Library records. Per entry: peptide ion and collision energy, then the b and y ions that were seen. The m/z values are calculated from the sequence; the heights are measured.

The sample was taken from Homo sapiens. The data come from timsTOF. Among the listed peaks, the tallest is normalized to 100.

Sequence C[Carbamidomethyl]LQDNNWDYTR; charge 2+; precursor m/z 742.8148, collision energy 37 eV
[274.122] 84 = b2
[276.167] 95 = y2
[402.181] 95 = b3
[439.230] 51 = y3
[517.208] 12 = b4
[554.257] 71 = y4
[631.250] 49 = b5
[740.336] 73 = y5
[854.379] 69 = y6
[968.422] 67 = y7
[1046.400] 43 = b8
[1083.449] 100 = y8
[1211.508] 64 = y9

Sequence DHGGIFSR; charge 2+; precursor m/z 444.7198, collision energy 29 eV
[253.093] 13 = b2
[310.115] 26 = b3
[367.136] 18 = b4
[409.219] 10 = y3
[480.220] 22 = b5
[522.303] 18 = y4
[579.325] 39 = y5
[627.289] 13 = b6
[636.346] 100 = y6

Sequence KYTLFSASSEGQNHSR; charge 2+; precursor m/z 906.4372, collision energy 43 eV
[653.366] 80 = b5
[698.333] 33 = y6
[827.375] 100 = y7
[914.407] 90 = y8
[1001.440] 48 = y9
[1072.477] 80 = y10

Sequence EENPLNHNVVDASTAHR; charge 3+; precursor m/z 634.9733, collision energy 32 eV
[373.135] 62 = b3
[379.183] 100 = y7++
[383.215] 67 = y3
[474.712] 62 = b8++
[484.263] 86 = y4
[571.295] 92 = y5
[583.272] 41 = b5
[603.802] 51 = y11++
[642.332] 37 = y6
[660.824] 66 = y12++
[717.366] 59 = y13++
[757.359] 85 = y7
[765.892] 77 = y14++
[822.914] 53 = y15++
[856.427] 50 = y8
[948.417] 63 = b8
[955.496] 22 = y9
[1047.485] 41 = b9
[1069.538] 32 = y10

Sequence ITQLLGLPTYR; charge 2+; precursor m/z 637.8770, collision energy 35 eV
[343.198] 41 = b3
[456.282] 53 = b4
[536.283] 38 = y4
[569.366] 23 = b5
[626.387] 13 = b6
[649.367] 10 = y5
[706.388] 100 = y6
[739.471] 25 = b7
[819.472] 25 = y7
[932.556] 25 = y8
[1060.615] 13 = y9
[1161.663] 16 = y10

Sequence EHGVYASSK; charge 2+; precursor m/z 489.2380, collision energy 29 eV
[267.109] 37 = b2
[321.177] 56 = y3
[324.130] 50 = b3
[392.214] 62 = y4
[555.277] 25 = y5
[586.262] 31 = b5
[654.346] 46 = y6
[711.367] 100 = y7
[848.426] 25 = y8

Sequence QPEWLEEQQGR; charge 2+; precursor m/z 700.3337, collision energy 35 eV
[232.140] 57 = y2
[355.161] 53 = b3
[488.258] 65 = y4
[541.241] 7 = b4
[617.300] 34 = y5
[654.325] 31 = b5
[746.343] 100 = y6
[783.367] 33 = b6
[859.427] 82 = y7
[1045.506] 41 = y8
[1174.549] 23 = y9

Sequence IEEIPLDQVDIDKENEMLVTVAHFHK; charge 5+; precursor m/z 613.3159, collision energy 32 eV
[243.134] 15 = b2
[284.172] 45 = y2
[372.177] 57 = b3
[420.230] 61 = y7++
[431.240] 93 = y3
[469.764] 71 = y8++
[485.261] 100 = b4
[568.299] 58 = y4
[582.313] 25 = b5
[639.336] 32 = y5
[695.397] 57 = b6
[738.405] 52 = y6
[810.424] 57 = b7
[839.452] 27 = y7
[841.938] 51 = y14++
[938.483] 49 = b8
[938.521] 38 = y8
[1051.605] 53 = y9
[1063.041] 52 = y18++

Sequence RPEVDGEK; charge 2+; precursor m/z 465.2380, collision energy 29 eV
[254.161] 11 = b2
[333.177] 42 = y3
[383.204] 42 = b3
[448.204] 29 = y4
[482.272] 24 = b4
[547.272] 21 = y5
[597.299] 100 = b5
[654.321] 50 = b6
[676.315] 13 = y6
[773.368] 37 = y7
[783.363] 54 = b7

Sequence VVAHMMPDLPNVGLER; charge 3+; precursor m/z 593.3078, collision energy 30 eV
[392.719] 52 = y7++
[407.240] 59 = b4
[417.246] 25 = y3
[441.204] 65 = b8++
[474.267] 82 = y4
[538.281] 16 = b5
[573.336] 30 = y5
[603.294] 52 = b11++
[652.828] 49 = b12++
[669.321] 57 = b6
[687.378] 71 = y6
[784.431] 93 = y7
[881.401] 100 = b8
[897.515] 52 = y8
[994.485] 37 = b9
[1109.595] 21 = y10
[1205.581] 6 = b11

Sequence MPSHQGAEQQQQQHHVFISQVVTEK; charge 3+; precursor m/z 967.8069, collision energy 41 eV
[276.155] 22 = y2
[453.191] 45 = b4
[476.271] 100 = y4
[581.250] 92 = b5
[790.430] 48 = y7
[968.505] 73 = y16++
[1149.651] 56 = y10